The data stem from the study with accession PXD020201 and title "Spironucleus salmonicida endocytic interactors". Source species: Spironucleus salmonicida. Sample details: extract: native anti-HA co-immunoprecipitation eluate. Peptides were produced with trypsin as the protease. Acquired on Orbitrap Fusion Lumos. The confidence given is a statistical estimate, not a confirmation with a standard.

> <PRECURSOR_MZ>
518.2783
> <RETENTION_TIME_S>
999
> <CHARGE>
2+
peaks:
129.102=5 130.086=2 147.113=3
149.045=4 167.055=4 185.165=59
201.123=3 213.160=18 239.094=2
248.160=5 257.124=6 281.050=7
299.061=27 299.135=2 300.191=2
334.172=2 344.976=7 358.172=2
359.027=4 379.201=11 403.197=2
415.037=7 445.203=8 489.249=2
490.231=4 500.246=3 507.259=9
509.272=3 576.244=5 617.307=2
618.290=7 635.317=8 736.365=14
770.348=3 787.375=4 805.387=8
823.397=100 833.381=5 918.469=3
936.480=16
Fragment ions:
  129.102 y1-H2O
  130.086 y1-NH3
  147.113 y1
  185.165 a2
  201.123 int(LS)
  213.160 b2
  248.160 y2
  257.124 int(QQ)
  300.191 b3
  358.172 int(TQQ)
  379.201 y3
  403.197 y7-H2O++
  445.203 int(STQQ)
  489.249 y4-H2O
  490.231 y4-NH3
  507.259 y4
  509.272 parent-H2O++
  617.307 y5-H2O
  618.290 y5-NH3
  635.317 y5
  736.365 y6
  805.387 y7-H2O
  823.397 y7
  918.469 y8-H2O
  936.480 y8
Match: VLSTQQMTK
Est. probability: 0.99
Also possible: none close
Theoretical neutral mass: 1034.5430 Da; Intensity explained: 78%; Neutral mass: 1034.542 Da; Order not shown by the fragments: none